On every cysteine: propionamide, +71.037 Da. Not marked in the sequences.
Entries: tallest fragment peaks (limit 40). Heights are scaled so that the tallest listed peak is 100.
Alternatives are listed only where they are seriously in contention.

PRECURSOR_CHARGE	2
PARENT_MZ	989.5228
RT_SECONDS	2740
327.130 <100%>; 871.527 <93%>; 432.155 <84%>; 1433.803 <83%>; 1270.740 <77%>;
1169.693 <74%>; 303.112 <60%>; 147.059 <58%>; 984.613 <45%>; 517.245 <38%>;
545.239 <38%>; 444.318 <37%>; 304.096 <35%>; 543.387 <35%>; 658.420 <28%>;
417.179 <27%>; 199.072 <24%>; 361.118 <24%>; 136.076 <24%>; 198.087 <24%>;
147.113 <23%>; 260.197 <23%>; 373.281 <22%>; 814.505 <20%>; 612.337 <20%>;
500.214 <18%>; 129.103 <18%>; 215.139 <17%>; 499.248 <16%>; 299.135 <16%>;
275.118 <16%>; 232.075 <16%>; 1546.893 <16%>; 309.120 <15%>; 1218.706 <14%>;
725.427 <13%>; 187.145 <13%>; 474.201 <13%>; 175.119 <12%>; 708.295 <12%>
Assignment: AGCEIYTGQIGGVDVALLK, 99%
Mods: only the fixed ones
Chemical formula: C87H144N22O28S
Precursor mass error: +3.5 ppm
Share of listed intensity explained: 72%
Backbone bonds with an ion: 14 of 18
Stretches of unproven order: A1-C3, G8-Q9, G12-V13
Ions assigned:
129.103: y1-H2O+
136.076: imm Y
147.113: y1+
232.075: internal GC
260.197: y2+
275.118: a3+
303.112: b3+
304.096: internal CE
361.118: internal GCE
373.281: y3+
417.179: internal CEI
432.155: b4+
444.318: y4+
474.201: internal GCEI
517.245: a5+
543.387: y5+
545.239: b5+
658.420: y6+
814.505: y8+
871.527: y9+
984.613: y10+
1169.693: y12+
1270.740: y13+
1433.803: y14+
1546.893: y15+

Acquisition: Proteins were cut into peptides with trypsin. Tandem mass spectra were obtained on Q Exactive.